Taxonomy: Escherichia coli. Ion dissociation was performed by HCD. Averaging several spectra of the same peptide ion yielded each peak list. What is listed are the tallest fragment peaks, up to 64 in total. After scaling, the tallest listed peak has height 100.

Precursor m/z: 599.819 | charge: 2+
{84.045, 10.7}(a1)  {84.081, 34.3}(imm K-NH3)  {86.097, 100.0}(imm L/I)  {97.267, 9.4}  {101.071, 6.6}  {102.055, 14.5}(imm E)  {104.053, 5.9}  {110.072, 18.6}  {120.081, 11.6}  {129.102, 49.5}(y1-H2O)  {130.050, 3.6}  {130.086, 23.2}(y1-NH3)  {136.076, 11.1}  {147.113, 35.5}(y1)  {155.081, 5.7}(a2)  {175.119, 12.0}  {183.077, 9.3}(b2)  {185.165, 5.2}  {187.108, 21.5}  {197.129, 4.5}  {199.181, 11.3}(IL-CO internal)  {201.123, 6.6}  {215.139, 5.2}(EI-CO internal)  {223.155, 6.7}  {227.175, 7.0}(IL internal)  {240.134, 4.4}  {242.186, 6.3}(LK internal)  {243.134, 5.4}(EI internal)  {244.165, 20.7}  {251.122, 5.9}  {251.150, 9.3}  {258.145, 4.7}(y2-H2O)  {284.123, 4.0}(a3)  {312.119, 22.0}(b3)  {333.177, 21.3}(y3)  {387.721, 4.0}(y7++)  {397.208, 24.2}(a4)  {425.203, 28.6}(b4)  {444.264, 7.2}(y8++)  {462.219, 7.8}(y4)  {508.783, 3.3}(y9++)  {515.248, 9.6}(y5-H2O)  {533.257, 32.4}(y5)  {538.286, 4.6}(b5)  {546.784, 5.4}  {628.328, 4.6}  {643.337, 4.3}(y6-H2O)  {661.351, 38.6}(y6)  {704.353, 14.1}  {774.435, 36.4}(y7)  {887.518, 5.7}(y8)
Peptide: Q(pyro)AEILKAEGEK (confidence 99%)
Intensity explained: 75%
Protein match: Protein QmcA (qmcA, P0AA53)
Taxon: Escherichia coli